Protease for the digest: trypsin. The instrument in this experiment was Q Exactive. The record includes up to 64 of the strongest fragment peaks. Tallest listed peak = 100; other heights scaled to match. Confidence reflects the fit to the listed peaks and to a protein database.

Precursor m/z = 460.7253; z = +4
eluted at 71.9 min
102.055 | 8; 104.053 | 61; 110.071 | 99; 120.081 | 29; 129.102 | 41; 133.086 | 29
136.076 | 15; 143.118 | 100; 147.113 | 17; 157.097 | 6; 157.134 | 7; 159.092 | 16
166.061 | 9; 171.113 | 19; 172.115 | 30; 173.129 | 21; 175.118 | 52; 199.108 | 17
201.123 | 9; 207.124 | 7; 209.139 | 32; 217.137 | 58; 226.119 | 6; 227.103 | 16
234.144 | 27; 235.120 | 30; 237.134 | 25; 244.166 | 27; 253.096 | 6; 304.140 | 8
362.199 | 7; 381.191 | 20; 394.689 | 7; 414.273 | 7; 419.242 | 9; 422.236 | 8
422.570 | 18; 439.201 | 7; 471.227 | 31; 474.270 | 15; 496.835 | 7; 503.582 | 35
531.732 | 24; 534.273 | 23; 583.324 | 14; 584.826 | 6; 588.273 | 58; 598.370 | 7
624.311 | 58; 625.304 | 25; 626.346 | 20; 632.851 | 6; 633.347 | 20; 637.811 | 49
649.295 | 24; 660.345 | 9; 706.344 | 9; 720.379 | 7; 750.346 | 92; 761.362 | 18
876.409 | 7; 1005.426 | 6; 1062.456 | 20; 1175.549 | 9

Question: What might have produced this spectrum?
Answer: MLSPHVLGEDHYNTAR
Certainty: 99%
Next best: nothing close

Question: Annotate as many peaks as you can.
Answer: 143.118 -> int. LG-CO, 110.071 -> H immonium, 104.053 -> M immonium, 588.273 -> y10++, 217.137 -> a2, 624.311 -> y5, 175.118 -> y1, 637.811 -> y11++, 503.582 -> y13+++, 209.139 -> int. HV-CO, 471.227 -> y12+++, 235.120 -> int. PH, 237.134 -> int. HV, 531.732 -> y9++, 173.129 -> int. LS-CO, 1062.456 -> y9, 381.191 -> y6++, 171.113 -> int. LG, 761.362 -> y6, 136.076 -> Y immonium, 1175.549 -> y10, 201.123 -> int. LS, 706.344 -> y12++, 102.055 -> E immonium, 304.140 -> y5-NH3++, 876.409 -> y7, 207.124 -> int. PH-CO, 1005.426 -> y8

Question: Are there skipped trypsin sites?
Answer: Missed sites: 0.